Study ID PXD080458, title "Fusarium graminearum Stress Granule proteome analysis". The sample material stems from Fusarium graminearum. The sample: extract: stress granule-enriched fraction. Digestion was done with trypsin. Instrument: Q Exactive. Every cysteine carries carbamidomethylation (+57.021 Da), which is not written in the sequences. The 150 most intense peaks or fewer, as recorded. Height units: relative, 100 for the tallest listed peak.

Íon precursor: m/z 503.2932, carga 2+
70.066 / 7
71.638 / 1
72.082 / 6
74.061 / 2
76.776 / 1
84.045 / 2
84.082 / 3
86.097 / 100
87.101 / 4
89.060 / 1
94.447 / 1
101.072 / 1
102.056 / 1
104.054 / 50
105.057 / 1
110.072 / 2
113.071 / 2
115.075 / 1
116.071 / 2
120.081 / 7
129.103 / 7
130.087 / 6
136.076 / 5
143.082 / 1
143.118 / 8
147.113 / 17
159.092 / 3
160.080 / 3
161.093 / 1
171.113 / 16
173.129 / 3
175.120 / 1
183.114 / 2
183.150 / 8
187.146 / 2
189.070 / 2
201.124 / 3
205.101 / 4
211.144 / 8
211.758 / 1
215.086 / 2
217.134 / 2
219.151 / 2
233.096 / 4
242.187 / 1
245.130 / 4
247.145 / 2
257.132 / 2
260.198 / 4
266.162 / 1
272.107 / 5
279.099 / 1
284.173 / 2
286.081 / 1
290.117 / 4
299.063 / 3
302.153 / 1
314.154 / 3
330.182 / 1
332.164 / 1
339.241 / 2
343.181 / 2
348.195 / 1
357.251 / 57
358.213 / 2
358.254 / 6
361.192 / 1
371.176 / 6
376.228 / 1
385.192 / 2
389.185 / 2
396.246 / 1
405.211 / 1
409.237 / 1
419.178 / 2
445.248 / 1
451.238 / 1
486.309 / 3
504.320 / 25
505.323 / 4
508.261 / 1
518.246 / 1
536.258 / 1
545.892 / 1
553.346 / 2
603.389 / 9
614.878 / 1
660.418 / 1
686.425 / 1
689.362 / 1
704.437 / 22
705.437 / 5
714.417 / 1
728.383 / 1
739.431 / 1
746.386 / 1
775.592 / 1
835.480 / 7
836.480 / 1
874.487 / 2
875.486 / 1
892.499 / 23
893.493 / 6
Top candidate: LGMTVFPIK (0.99)
Modified residues: none | Chemical formula: C48H80N10O11S | Intensity explained: 81% | Precursor neutral mass: 1004.572 Da
Marked peaks: immonium P 70.07, immonium V 72.08, immonium T 74.06, immonium K-NH3 84.08, immonium L/I 86.10, immonium L/I isotope 87.10, immonium M 104.05, immonium M isotope 105.06, immonium F 120.08, y1-H2O 129.10, y1-NH3 130.09, a2 143.12, y1 147.11, b2 171.11, int TV-CO 173.13, int TV-H2O 183.11, int PI-CO 183.15, int GM 189.07, int TV 201.12, int MT-CO 205.10, int PI 211.14, int MT-H2O 215.09, int FP-CO 217.13, int VF-CO 219.15, int MT 233.10, y2-H2O 242.19, int FP 245.13, int VF 247.15, y2 260.20, int GMT-H2O 272.11, int GMT 290.12, b3 302.15, int MTV-H2O 314.15, int TVF-H2O 330.18, int MTV 332.16, y3-H2O 339.24, int TVF 348.20, y3 357.25, int FPI 358.21, y3 isotope 358.25, b4-H2O 385.19, int GMTV 389.19, y7-H2O^2+ 409.24, int TVFP 445.25, y4-H2O 486.31, y5 603.39, y6-H2O 686.43, y6 704.44, y6 isotope 705.44, b7-H2O 728.38, y7 835.48, y7 isotope 836.48, y8-H2O 874.49, y8-H2O isotope 875.49, y8 892.50